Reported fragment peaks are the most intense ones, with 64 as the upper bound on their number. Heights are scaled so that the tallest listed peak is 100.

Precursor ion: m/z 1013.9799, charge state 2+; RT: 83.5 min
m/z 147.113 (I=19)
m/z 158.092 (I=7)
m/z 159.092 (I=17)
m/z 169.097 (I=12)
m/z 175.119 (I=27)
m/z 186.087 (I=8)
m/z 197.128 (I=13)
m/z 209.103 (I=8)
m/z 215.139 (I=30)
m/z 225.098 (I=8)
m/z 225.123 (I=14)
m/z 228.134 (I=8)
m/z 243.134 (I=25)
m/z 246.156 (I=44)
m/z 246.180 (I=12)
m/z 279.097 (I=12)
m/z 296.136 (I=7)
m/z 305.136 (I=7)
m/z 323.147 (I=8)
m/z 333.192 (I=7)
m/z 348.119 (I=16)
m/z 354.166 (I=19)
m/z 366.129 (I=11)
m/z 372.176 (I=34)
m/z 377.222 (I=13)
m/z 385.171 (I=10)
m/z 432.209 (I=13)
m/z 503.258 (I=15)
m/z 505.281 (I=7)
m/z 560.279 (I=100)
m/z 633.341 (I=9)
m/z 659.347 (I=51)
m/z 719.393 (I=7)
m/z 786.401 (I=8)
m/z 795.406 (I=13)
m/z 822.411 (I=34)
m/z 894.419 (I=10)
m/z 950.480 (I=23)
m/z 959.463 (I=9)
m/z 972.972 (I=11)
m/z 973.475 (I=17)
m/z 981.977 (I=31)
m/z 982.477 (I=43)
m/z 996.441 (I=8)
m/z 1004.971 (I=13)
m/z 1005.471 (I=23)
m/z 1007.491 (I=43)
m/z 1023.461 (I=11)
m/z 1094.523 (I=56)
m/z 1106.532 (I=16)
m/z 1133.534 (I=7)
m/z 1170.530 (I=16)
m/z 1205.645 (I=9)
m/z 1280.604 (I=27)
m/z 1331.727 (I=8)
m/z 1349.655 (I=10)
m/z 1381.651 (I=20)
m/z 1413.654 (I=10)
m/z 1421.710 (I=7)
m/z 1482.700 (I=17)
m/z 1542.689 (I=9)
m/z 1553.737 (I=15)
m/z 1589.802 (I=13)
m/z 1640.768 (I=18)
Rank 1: EIELEDKFENM(+15.99)GAQMVK - very strong
Mods: oxidation on M11; Elemental formula: C86H139N21O31S2; Theoretical neutral mass: 2025.9387 Da; Error: +3.2 ppm; Bonds covered: 12 of 16; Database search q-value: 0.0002; Measured neutral mass: 2025.945 Da; Residues the ladder does not order: E1-I2, D6-K7, N10-M11, G12-A13
What each peak is: 147.11 [y1], 215.14 [a2], 225.12 [b2-H2O], 243.13 [b2], 246.18 [y2], 354.17 [b3-H2O], 372.18 [b3], 377.22 [y3], 505.28 [y4], 633.34 [y6], 894.42 [y8], 959.46 [y9-CH4SO], 981.98 [p-CH4SO^2], 982.48 [p-CH4SO^2+i], 1004.97 [p-H2O^2], 1005.47 [p-NH3^2], 1023.46 [y9], 1106.53 [y10-CH4SO], 1133.53 [b9], 1170.53 [y10], 1280.60 [y11-H2O], 1349.66 [y12-CH4SO], 1413.65 [y12], 1542.69 [y13]

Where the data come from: Peptides were generated by digestion with trypsin. Instrument = Q Exactive HF; fragmentation = HCD.